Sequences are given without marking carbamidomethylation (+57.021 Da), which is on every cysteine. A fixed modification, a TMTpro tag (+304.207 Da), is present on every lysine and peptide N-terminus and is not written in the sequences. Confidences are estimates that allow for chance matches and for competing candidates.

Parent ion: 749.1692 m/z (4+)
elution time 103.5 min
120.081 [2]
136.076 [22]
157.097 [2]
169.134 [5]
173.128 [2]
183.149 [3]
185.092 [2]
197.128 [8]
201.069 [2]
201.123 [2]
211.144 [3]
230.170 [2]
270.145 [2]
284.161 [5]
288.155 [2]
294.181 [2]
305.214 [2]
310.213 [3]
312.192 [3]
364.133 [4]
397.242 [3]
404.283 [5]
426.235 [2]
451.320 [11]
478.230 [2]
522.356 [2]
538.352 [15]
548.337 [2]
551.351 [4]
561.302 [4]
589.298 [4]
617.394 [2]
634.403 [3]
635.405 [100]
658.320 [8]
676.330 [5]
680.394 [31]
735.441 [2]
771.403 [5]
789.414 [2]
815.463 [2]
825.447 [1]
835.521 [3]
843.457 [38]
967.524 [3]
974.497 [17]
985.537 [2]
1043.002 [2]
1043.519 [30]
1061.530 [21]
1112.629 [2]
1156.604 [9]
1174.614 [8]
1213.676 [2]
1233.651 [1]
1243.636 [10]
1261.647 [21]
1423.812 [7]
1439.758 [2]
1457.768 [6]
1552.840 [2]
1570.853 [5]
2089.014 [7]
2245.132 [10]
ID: VFEYMSLSPVIPLTGGYSIPSK - 0.99
Modifications: only the fixed ones
Elemental formula: C128[13C]14H223N25[15N]4O38S
Backbone bonds with an ion: 16 of 21
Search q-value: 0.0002
Precursor neutral mass: 2992.648 Da
Residues the ladder does not order: P9-V10, P12-L13, G15-Y17, S18-I19
Assigned peaks:
120.081 [2] = immonium F
136.076 [22] = immonium Y
157.097 [2] = internal SP-CO
169.134 [5] = internal PV-CO
173.128 [2] = internal SL-CO
183.149 [3] = internal IP-CO
185.092 [2] = internal SP
197.128 [8] = internal PV
201.069 [2] = unknown
201.123 [2] = internal SL
211.144 [3] = internal IP
230.170 [2] = unknown
270.145 [2] = internal SLS-H2O
284.161 [5] = internal SPV
288.155 [2] = internal SLS
294.181 [2] = internal PLT-H2O
305.214 [2] = intact tag
310.213 [3] = internal PVI
312.192 [3] = internal PLT
364.133 [4] = unknown
397.242 [3] = internal LSPV
404.283 [5] = b1
426.235 [2] = internal PLTGG
451.320 [11] = y1
478.230 [2] = unknown
522.356 [2] = unknown
538.352 [15] = y2
548.337 [2] = unknown
551.351 [4] = b2
561.302 [4] = unknown
589.298 [4] = internal PLTGGY
617.394 [2] = y3-H2O
634.403 [3] = unknown
635.405 [100] = y3
658.320 [8] = unknown
676.330 [5] = unknown
680.394 [31] = b3
735.441 [2] = unknown
771.403 [5] = unknown
789.414 [2] = unknown
815.463 [2] = a4
825.447 [1] = b4-H2O
835.521 [3] = y5
843.457 [38] = b4
967.524 [3] = unknown
974.497 [17] = b5
985.537 [2] = unknown
1043.002 [2] = unknown
1043.519 [30] = b6-H2O
1061.530 [21] = b6
1112.629 [2] = y8
1156.604 [9] = b7-H2O
1174.614 [8] = b7
1213.676 [2] = y9
1233.651 [1] = a8
1243.636 [10] = b8-H2O
1261.647 [21] = b8
1423.812 [7] = y11
1439.758 [2] = b10-H2O
1457.768 [6] = b10
1552.840 [2] = b11-H2O
1570.853 [5] = b11
2089.014 [7] = unknown
2245.132 [10] = unknown

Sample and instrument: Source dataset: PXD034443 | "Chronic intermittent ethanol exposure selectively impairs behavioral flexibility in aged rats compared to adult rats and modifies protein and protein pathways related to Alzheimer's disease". The origin of the sample is Rattus norvegicus. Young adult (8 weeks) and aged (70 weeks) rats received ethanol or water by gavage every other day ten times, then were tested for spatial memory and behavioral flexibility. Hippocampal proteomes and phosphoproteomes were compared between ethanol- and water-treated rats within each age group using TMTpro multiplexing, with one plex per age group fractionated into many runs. The enzyme used for digestion was trypsin. What were the spectra measured on? Q Exactive HF.